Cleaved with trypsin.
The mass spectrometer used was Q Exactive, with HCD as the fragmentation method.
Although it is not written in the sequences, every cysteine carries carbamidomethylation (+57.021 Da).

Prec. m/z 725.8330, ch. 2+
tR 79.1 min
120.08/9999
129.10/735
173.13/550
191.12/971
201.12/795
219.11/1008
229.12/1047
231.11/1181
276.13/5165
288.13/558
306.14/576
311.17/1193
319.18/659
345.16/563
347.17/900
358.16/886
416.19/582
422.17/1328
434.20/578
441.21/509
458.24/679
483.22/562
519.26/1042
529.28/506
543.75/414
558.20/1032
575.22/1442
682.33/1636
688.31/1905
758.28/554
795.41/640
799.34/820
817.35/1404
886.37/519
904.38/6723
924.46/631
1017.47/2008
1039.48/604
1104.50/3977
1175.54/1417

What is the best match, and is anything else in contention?
GAFASLSELH(ox)CDK
Match confidence: 90%

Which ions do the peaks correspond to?
- y3, 422.17
- y4, 575.22
- y5, 688.31
- y6, 817.35
- y7, 904.38
- y8, 1017.47
- y9, 1104.50
- y10, 1175.54
- b3, 276.13
- b4, 347.17
- b5, 434.20
- y1-H2O, 129.10
- y4-NH3, 558.20
- y6-H2O, 799.34
- y7-H2O, 886.37
- y9-H2O++, 543.75
- b5-H2O, 416.19
- b6-H2O, 529.28
- a4, 319.18
- int(SL-CO), 173.13
- int(AF-CO), 191.12
- int(SL), 201.12
- int(AF), 219.11
- int(FAS-H2O), 288.13
- int(FAS), 306.14
- int(SELH(ox)), 483.22
- immonium F, 120.08